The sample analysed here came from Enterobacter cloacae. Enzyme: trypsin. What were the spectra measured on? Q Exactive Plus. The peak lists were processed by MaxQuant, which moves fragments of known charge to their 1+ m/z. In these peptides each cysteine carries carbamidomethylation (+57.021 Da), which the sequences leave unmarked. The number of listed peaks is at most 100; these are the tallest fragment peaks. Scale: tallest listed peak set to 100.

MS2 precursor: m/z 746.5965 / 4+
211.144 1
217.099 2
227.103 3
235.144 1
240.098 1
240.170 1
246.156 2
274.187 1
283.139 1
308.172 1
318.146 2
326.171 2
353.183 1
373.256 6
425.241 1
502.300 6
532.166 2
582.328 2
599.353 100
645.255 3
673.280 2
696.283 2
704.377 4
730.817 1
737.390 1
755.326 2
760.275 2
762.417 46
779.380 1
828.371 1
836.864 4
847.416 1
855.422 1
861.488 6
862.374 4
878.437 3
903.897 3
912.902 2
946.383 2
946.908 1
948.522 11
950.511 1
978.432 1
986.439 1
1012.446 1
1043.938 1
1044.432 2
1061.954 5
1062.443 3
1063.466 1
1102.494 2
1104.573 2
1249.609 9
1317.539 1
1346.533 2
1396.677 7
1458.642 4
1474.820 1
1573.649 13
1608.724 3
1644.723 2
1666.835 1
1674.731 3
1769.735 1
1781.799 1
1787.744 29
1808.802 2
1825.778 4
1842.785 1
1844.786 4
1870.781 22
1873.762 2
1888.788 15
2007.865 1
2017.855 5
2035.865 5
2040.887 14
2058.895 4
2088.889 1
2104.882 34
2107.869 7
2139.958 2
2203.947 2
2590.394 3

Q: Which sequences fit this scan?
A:
#1 SCM(+15.99)HLDTVM(+15.99)THIDVDTFSVYPEVVR	0.98

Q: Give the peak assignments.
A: 274.19 y2; 373.26 y3; 502.30 y4; 599.35 y5; 762.42 y6; 861.49 y7; 948.52 y8; 532.17 b4; 645.26 b5; 760.28 b6; 673.28 b11 2+; 1458.64 b12; 1573.65 b13; 836.86 b14 2+; 1787.74 b15; 1888.79 b16; 2035.87 b17; 1061.95 b18 2+; 582.33 y5-NH3; 696.28 b6-CH4SO; 1608.72 b14-CH4SO; 1769.74 b15-H2O; 1870.78 b16-H2O; 2017.86 b17-H2O; 2058.90 b18-CH4SO; 2104.88 b18-H2O; 2203.95 b19-H2O; 1102.49 b19-H2O 2+; 2007.87 a17; 227.10 int(PE); 326.17 int(PEV); 425.24 int(PEVV)

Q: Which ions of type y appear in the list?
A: y2, y3, y4, y5, y6, y7 and y8.

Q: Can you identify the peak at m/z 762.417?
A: The ion at m/z 762.417 is y6, corresponding to the last 6 residues (YPEVVR), charge 1+.

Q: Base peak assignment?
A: The ion at m/z 599.353 is y5, corresponding to the last 5 residues (PEVVR), charge 1+.

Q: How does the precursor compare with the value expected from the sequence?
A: Computed m/z 746.5963, giving +0.2 ppm error.